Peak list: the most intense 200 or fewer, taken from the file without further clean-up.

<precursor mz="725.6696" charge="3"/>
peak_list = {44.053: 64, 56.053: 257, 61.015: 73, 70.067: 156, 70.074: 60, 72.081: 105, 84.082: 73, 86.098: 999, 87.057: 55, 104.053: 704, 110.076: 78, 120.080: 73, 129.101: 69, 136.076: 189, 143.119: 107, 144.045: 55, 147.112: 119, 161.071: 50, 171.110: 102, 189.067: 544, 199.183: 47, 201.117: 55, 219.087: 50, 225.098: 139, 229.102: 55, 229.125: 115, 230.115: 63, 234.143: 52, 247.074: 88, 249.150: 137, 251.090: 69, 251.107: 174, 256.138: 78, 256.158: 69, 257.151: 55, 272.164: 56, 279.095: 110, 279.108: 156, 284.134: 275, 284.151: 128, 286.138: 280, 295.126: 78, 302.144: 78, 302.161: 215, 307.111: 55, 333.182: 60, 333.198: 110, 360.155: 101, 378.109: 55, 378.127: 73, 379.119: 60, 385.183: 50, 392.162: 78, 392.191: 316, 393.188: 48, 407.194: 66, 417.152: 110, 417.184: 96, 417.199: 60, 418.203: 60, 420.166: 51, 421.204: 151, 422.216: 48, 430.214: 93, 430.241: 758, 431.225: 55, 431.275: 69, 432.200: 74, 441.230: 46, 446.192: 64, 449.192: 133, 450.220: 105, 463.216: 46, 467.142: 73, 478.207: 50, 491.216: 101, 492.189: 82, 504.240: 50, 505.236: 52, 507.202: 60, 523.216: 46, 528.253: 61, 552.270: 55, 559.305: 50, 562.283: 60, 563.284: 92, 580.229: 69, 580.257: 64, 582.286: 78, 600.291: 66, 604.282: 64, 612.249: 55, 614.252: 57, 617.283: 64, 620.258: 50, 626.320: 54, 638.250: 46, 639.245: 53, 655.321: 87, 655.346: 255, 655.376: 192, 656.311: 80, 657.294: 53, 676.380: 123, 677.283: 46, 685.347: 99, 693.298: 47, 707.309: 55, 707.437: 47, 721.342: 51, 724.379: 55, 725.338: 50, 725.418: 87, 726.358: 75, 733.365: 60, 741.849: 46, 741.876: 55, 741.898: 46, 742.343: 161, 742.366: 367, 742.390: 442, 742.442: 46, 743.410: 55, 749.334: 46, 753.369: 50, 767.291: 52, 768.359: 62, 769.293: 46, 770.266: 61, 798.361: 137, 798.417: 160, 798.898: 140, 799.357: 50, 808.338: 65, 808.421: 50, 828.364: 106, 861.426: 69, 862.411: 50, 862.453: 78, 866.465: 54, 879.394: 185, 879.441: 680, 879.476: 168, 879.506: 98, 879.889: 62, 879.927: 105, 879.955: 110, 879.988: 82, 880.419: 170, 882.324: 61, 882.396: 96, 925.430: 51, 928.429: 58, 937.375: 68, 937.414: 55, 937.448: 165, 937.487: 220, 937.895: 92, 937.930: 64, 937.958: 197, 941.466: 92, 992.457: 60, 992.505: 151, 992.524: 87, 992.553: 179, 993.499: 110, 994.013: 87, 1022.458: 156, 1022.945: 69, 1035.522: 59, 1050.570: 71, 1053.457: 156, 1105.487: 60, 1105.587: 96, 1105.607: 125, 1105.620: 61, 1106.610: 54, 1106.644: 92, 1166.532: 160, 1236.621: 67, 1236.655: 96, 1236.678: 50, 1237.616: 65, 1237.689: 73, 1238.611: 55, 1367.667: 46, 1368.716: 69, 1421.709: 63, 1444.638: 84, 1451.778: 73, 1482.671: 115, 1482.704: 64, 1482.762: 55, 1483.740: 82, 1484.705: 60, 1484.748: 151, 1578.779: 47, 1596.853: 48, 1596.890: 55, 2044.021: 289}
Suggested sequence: MGLDYIDMMLIHSPQPWK - 0.70 / MGLDYIDMMIIHSPQPWK - 0.30
Fragment assignments, assuming the first: {"147.112": "y1", "333.198": "y2", "430.241": "y3", "655.346": "y5", "742.390": "y6", "879.441": "y7", "992.524": "y8", "1105.607": "y9", "1236.655": "y10", "1367.667": "y11", "1482.671": "y12", "741.849": "y12++", "798.417": "y13++", "879.927": "y14++", "937.448": "y15++", "994.013": "y16++", "2044.021": "y17", "189.067": "b2", "302.161": "b3", "417.184": "b4", "580.229": "b5", "693.298": "b6", "808.338": "b7", "129.101": "y1-H2O", "861.426": "y7-H2O", "862.453": "y7-NH3", "431.225": "y7-H2O++", "733.365": "y12-NH3++", "1578.779": "y13-NH3", "928.429": "y15-H2O++", "284.151": "b3-H2O", "161.071": "a2", "143.119": "int GL-CO", "171.110": "int GL", "225.098": "int HS", "247.074": "int DM", "279.095": "int DY", "284.134": "int PW", "286.138": "int GLD", "360.155": "int IDM", "378.109": "int DMM", "507.202": "int DYID", "523.216": "int YIDM", "70.067": "imm P", "84.082": "imm K-NH3", "86.098": "imm L/I", "104.053": "imm M", "136.076": "imm Y", "880.419": "y14++ isotope", "1106.610": "y9 isotope"}

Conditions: Conditions of this sample: organism: Lactobacillus reuteri; strain: ATCC 23272; material: cell pellet; time: 60 h growth; medium: MRS broth, anaerobic. The digest was prepared with trypsin. Data acquired on TripleTOF 5600.